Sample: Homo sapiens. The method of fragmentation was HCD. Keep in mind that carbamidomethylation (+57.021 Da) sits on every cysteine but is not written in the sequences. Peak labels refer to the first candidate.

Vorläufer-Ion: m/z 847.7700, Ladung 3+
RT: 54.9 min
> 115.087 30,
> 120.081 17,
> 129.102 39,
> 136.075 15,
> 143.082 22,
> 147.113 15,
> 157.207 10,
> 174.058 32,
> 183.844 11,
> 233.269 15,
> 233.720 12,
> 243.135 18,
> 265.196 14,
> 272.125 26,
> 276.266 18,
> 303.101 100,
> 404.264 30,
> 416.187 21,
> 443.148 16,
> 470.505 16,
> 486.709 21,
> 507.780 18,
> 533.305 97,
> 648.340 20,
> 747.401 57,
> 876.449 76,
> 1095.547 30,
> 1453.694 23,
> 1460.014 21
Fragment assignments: 147.11 is y1 +K, 404.26 is y3 +TR, 533.31 is y4 +E, 648.34 is y5 +D, 747.40 is y6 +V, 876.45 is y7 +E, 174.06 is b1 +[Acetyl]-M, 303.10 is b2 +E, 416.19 is b3 +L, 129.10 is y1-H2O, 243.14 is internal EL
Matches:
- [Acetyl]-MELNEHSLVIDTLKEVDETRK | 0.90
Formula: C108H181N29O39S; Monoisotopic mass: 2540.2792 Da; Error: +3.5 ppm; Cleavages seen: 9 of 20; Source protein: Prefoldin subunit 2 (PFDN2, Q9UHV9); Residues: 49-69; Taxon: Homo sapiens; Observed mass: 2540.288 Da; Residues whose order the peaks leave open: N4-K14, T19-R20